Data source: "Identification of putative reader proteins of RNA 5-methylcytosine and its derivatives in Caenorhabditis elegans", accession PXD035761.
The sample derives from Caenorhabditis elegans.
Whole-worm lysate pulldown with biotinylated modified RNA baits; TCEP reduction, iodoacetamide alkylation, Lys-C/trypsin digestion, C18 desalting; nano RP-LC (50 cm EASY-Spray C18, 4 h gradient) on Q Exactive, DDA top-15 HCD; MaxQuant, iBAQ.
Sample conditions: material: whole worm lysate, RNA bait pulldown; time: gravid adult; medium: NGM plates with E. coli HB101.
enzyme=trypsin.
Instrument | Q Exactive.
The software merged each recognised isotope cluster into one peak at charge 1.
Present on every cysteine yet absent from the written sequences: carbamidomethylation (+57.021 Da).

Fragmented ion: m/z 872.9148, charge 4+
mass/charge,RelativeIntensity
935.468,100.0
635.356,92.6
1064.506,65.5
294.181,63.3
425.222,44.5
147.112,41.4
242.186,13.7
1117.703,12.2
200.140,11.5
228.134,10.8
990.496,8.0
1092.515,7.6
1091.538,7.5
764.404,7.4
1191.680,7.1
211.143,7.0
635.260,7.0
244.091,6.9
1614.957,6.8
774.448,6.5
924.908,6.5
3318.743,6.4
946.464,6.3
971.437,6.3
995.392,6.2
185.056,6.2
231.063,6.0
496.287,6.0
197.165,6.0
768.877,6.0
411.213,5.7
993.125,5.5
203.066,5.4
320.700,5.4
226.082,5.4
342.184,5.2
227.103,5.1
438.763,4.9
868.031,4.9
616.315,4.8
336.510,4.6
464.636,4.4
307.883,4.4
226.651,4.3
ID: KIPEIRPGIISLDDDDSDSDNEEGNEPLMFK, fairly high, 90%
Modifications: none | Intensity explained: 78% | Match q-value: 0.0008 | Source protein: Serine/threonine-protein kinase mig-15 (mig-15, Q23356) | Location: 618-648 | Organism: Caenorhabditis elegans | Order not shown by the fragments: K1-I2, P3-I10, S11-D14, D15-D18, S19-D20, N21-E22, G24-N25, P27-L28
Explained peaks: 147.112 = y1, 294.181 = y2, 425.222 = y3, 635.356 = y5, 764.404 = y6, 935.468 = y8, 1064.506 = y9, 242.186 = b2, 1117.703 = b10, 774.448 = b14++, 990.496 = b18++, 1091.538 = b20++, 185.056 = DS-H2O internal, 203.066 = DS internal, 211.143 = IP internal, 226.082 = NE-H2O internal, 227.103 = PE internal, 231.063 = DD internal, 244.091 = NE internal, 342.184 = PLM internal, 496.287 = PEIR internal